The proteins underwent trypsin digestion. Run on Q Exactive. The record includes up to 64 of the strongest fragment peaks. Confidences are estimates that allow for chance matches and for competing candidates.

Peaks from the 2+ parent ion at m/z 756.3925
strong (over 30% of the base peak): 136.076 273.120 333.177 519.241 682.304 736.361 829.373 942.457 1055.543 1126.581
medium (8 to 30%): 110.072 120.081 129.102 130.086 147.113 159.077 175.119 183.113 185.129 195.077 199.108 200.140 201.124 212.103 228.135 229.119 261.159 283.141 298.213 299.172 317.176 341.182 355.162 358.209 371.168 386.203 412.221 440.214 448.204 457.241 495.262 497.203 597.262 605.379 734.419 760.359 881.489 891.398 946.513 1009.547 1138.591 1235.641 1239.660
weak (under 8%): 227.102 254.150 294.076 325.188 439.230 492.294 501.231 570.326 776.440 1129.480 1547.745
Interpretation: SANIALIFYADGEK
Certainty: 99%
Other candidates: none
Modified residues: none
Chemical formula: C69H106N16O22
Theoretical neutral mass: 1510.7668 Da
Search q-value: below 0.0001
Explained peaks: 1126.581 y10; 829.373 y7; 942.457 y8; 273.120 b3; 682.304 y6; 1055.543 y9; 333.177 y3; 519.241 y5; 136.076 immonium Y; 448.204 y4; 159.077 b2; 261.159 internal-IF; 200.140 internal-NI-CO; 386.203 b4; 129.102 y1-H2O; 457.241 b5; 147.113 y1; 120.081 immonium F; 440.214 b5-NH3; 299.172 internal-ANI; 358.209 a4; 228.135 internal-NI; 298.213 internal-IAL; 185.129 internal-IA; 497.203 internal-FYAD; 495.262 internal-IFYA; 1239.660 y11; 130.086 y1-NH3; 439.230 b5-H2O; 570.326 b6; 501.231 y5-H2O
Probable second peptide in the scan: YNPEQFEIVAFR (2+, m/z 756.88): 175.119 y1; 492.294 y4; 605.379 y5; 734.419 y6; 881.489 y7; 1009.547 y8; 1138.591 y9; 1235.641 y10